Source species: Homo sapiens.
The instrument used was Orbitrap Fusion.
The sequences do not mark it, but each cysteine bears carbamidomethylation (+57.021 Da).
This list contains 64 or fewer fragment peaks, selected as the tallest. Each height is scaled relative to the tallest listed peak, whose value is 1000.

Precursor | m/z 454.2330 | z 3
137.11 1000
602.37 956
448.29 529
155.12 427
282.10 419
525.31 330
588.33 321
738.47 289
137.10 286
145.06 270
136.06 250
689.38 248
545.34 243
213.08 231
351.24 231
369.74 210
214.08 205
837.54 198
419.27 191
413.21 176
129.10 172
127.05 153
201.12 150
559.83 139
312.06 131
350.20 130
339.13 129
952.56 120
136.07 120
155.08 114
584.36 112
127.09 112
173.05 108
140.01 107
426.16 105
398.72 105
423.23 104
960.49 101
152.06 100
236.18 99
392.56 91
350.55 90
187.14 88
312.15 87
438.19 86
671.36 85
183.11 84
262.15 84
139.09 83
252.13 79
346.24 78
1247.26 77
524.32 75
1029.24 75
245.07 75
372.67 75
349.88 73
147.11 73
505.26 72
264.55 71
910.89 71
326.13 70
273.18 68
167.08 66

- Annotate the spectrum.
  127.05 b2-H2O, 127.09 int. GP-CO, 137.11 y1-H2O, 145.06 b2, 155.08 int. GP, 155.12 y1, 213.08 int. PD, 214.08 b3-H3PO4, 236.18 y2-H2O, 252.13 int. GPP, 273.18 y5^2, 312.06 b3, 312.15 int. PDV, 350.55 y10^3, 351.24 y3, 369.74 y7^2, 419.27 y8^2, 426.16 b5-H3PO4, 448.29 y4, 505.26 b11-H3PO4^2, 525.31 y10^2, 545.34 y5, 588.33 y12-H3PO4^2, 602.37 y6, 738.47 y7, 837.54 y8, 952.56 y9

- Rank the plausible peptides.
  SGS[+79.9663]PDVK[+8.0142]GPPPVK[+8.0142], high